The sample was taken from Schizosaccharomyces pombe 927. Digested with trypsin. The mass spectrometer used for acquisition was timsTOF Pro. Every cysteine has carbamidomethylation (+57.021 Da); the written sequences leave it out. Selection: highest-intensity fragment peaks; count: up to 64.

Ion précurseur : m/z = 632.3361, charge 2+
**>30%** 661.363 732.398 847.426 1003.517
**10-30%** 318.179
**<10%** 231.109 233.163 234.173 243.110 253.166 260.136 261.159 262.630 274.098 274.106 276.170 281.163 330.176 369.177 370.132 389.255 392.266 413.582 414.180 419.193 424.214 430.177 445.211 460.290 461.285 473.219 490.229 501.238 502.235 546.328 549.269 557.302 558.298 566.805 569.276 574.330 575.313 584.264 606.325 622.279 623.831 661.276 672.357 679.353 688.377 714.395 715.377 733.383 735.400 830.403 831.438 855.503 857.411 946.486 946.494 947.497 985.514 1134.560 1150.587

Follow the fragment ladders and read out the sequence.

Precursor record: m/z 632.3361 | charge 2+ | neutral mass 1262.658 Da.

y series, C-terminal end first, starting from the mass of water plus a proton (19.018):
y2 276.170: +257.152 = a gap that could be E + K, or R + T
y4 460.290: +184.120 = a gap that could be A + L/I
y5 574.330: +114.040 = N
y6 661.363: +87.033 = S
y7 732.398: +71.035 = A
y8 847.426: +115.028 = D
y9 946.494: +99.068 = V
y10 1003.517: +57.023 = G
y11 1150.587: +147.070 = F
Last y ion to whole peptide (MH+): 113.08 = L/I

The b series goes from the N-terminus, and its starting value is a proton (1.007):
b2 261.159: +260.152 = a gap that could be F + L/I
b3 318.179: +57.020 = G

Combined: LFGVDASN(184.120 Da)(257.152 Da). These steps give only the mass of each gap. Each L may be isoleucine.

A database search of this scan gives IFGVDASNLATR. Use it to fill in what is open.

The gap of 184.120 is LA, calculated 184.121.
The gap of 257.152 is TR, calculated 257.149.
Total: 1262.662 Da calculated, 1262.658 Da from the precursor.

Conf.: almost certain
Peak labels: a2 233.16, b2 261.16, y2 276.17, b3 318.18, y3-17 330.18, FGVD internal 419.19, y8^2 424.21, y4 460.29, y5-17 557.30, y5 574.33, precursor-17^2 623.83, y6 661.36, y7-18 714.40, y7-17 715.38, y7 732.40, y8-17 830.40, y8 847.43, y9 946.49, y10-18 985.51, y10 1003.52, y11 1150.59